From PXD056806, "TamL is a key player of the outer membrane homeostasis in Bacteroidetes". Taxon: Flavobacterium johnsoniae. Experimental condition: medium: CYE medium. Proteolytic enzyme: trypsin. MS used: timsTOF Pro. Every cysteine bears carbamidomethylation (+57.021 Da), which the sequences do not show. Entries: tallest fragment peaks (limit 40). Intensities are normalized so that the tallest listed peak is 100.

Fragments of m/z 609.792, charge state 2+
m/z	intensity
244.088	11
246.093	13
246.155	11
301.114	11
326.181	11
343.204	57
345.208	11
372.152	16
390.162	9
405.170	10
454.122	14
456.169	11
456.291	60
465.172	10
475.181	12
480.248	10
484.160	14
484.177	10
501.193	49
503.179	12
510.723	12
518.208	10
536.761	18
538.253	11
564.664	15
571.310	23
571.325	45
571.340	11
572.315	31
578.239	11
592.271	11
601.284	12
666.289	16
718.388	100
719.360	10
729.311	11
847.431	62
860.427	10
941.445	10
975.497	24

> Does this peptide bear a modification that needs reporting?
No reportable modification.

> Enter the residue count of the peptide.
Its length is 11 residues.

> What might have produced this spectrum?
AGDQEFDLPAR
Reliability: very high, 99%
Runners-up: none

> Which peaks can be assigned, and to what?
246.16 = y2+ | 301.11 = internal GDQ | 326.18 = y3-NH3+ | 343.20 = y3+ | 372.15 = b4+ | 456.29 = y4+ | 484.16 = b5-NH3+ | 501.19 = b5+ | 536.76 = y9-H2O++ | 571.33 = y5+ | 601.28 = precursor-NH3++ | 718.39 = y6+ | 847.43 = y7+ | 975.50 = y8+